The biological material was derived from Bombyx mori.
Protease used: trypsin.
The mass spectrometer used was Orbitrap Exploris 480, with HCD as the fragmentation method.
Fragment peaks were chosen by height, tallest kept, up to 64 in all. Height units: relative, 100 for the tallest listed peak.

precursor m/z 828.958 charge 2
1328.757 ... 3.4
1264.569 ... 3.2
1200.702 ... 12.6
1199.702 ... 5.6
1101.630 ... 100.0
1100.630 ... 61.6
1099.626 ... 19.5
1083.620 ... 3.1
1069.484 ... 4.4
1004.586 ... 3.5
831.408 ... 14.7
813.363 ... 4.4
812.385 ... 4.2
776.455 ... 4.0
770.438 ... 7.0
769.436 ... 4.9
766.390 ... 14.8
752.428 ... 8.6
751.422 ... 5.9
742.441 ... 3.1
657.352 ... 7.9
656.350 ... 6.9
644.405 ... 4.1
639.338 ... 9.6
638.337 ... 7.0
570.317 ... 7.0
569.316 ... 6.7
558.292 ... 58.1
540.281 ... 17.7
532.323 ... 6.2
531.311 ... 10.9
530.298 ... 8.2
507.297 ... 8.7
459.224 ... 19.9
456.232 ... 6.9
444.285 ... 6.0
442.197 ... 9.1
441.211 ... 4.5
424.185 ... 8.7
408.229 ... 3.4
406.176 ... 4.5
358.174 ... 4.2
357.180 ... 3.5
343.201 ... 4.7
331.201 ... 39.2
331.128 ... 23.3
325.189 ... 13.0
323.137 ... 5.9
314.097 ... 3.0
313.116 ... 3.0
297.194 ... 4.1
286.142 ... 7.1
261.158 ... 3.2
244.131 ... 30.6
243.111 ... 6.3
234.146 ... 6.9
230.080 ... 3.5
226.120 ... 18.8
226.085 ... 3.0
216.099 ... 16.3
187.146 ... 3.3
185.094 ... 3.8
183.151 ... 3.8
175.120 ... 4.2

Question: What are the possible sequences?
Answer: TNDKVPGAVMLSLPSK
Certainty: firm

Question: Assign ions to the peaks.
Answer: 216.10 (b2) | 226.12 (int(PGA)) | 234.15 (y2) | 313.12 (b3-H2O) | 314.10 (b3-NH3) | 325.19 (int(VPGA)) | 331.13 (b3) | 331.20 (y3) | 343.20 (int(DKV)) | 358.17 (int(NDK)) | 441.21 (b4-H2O) | 442.20 (b4-NH3) | 444.29 (y4) | 456.23 (int(PGAVM)) | 459.22 (b4) | 530.30 (a5) | 540.28 (b5-H2O) | 558.29 (b5) | 569.32 (int(PGAVML)) | 644.41 (y6) | 769.44 (y15-H2O++) | 1099.63 (y11)

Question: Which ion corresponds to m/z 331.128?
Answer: Ion b3 is the peak at m/z 331.128: the first 3 residues (TND), charge 1+.